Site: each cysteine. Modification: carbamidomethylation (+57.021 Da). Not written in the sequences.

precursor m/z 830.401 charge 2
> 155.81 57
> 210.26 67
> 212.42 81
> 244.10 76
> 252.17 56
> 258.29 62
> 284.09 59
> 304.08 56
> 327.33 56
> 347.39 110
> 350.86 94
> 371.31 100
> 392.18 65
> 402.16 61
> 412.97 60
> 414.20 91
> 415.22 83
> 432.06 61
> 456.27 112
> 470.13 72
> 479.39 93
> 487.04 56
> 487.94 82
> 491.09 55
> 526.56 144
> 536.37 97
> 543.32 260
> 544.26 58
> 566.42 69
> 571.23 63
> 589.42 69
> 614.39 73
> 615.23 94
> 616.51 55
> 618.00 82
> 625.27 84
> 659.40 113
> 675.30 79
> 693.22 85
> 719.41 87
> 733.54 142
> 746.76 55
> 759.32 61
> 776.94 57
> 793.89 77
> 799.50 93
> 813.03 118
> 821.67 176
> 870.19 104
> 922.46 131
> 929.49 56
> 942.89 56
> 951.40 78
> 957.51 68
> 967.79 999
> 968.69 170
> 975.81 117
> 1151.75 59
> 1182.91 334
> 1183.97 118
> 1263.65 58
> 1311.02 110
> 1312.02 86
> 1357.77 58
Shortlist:
- AMM[Oxidation]GATNPANAAPGTIR, 65%
- AM[Oxidation]MGATNPANAAPGTIR, 35%
Source protein: Nucleoside diphosphate kinase (ndk, Q9RRJ1); Residues: 86-102; Protein's organism: Deinococcus radiodurans; Observed mass: 1658.787 Da
Matched peaks (top candidate): 526.56 y5-NH3, 543.32 y5, 544.26 y5 iso1, 675.30 b7-H2O, 799.50 y8, 821.67 precursor-H2O^2+, 957.51 b10-H2O, 967.79 y10, 968.69 y10 iso1, 975.81 b10, 1182.91 y12, 1183.97 y12 iso1, 1311.02 y14, 1312.02 y14 iso1

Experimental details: The protein sample was treated with trypsin for digestion. Fragmentation type: HCD. Fragments were measured at unit resolution, so match them within 0.5 m/z.